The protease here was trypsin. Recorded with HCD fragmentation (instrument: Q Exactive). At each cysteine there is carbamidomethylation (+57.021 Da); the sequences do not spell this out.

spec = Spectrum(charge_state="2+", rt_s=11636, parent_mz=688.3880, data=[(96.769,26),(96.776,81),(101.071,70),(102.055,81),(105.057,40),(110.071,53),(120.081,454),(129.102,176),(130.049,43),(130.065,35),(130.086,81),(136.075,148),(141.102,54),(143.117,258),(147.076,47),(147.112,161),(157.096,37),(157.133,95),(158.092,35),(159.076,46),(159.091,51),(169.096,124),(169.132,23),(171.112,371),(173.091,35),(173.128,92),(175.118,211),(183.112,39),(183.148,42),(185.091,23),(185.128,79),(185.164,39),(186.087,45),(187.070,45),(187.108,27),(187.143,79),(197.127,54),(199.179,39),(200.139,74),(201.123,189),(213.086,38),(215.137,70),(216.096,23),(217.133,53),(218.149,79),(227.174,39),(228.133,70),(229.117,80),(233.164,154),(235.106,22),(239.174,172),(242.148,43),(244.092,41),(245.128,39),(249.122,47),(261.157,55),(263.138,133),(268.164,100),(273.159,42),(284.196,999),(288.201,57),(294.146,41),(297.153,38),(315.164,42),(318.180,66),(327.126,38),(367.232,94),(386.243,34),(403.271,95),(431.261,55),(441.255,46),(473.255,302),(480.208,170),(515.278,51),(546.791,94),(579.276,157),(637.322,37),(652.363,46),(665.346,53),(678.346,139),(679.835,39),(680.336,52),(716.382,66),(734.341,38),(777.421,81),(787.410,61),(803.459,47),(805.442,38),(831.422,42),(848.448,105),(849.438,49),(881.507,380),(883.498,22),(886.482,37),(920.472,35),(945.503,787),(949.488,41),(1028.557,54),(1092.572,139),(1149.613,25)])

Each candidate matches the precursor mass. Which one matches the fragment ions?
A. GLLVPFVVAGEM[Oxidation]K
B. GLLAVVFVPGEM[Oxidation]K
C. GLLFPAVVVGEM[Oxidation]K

C, sequence GLLFPAVVVGEM[Oxidation]K. A count of matched b and y ions gives 7 for A, 7 for B and 14 for C.

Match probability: 99%
Peak assignments: 147.112 (y(1)) | 294.146 (y(2)) | 480.208 (y(4)) | 579.276 (y(5)) | 678.346 (y(6)) | 777.421 (y(7)) | 848.448 (y(8)) | 945.503 (y(9)) | 473.255 (y(9)++) | 1092.572 (y(10)) | 546.791 (y(10)++) | 171.112 (b(2)) | 284.196 (b(3)) | 431.261 (b(4)) | 129.102 (y(1)-H2O) | 130.086 (y(1)-NH3) | 515.278 (y(5)-CH4SO) | 831.422 (y(8)-NH3) | 881.507 (y(9)-CH4SO) | 441.255 (y(9)-CH4SO++) | 143.117 (a(2)) | 403.271 (a(4)) | 141.102 (int PA-CO) | 157.096 (int VG) | 159.076 (int GE-CO) | 169.096 (int PA) | 187.070 (int GE) | 199.179 (int LL-CO) | 217.133 (int FP-CO) | 227.174 (int LL) | 233.164 (int LF-CO) | 245.128 (int FP) | 261.157 (int LF) | 268.164 (int PAV) | 367.232 (int PAVV) | 102.055 (imm E) | 120.081 (imm F)